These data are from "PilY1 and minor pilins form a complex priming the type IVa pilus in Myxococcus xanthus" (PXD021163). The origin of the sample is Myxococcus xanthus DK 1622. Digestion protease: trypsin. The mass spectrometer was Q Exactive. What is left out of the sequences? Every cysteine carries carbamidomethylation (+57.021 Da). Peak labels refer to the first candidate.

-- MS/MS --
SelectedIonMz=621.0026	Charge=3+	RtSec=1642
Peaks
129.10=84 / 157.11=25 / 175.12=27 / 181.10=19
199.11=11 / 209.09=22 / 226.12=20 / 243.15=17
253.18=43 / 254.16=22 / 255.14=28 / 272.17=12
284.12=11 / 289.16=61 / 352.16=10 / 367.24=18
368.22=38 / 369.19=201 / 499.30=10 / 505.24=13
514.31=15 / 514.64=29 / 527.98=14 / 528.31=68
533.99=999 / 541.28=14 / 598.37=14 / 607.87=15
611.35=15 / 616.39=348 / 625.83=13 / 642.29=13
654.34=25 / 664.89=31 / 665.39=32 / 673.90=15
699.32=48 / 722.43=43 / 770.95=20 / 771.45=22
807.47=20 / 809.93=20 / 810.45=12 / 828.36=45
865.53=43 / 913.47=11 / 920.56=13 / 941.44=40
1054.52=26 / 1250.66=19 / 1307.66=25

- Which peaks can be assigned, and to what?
    175.12 y1
  289.16 y2
  505.24 y4
  642.29 y5
  699.32 y6
  828.36 y7
  941.44 y8
  1054.52 y9
  1250.66 y11
  625.83 y11^2
  1307.66 y12
  654.34 y12^2
  809.93 y15^2
  243.15 b2
  611.35 b6
  807.47 b8
  920.56 b9
  157.11 y1-H2O
  226.12 b2-NH3

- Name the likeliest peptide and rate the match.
  KNPTLGPVLIEGHTDNR 99%

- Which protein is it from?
  OmpA domain protein (MXAN_2090, Q1DAK4), residues 525 to 541.

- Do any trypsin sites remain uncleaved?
  Missed cleavages: 1; C-terminal to K1.

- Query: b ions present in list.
  b2, b6, b8 and b9.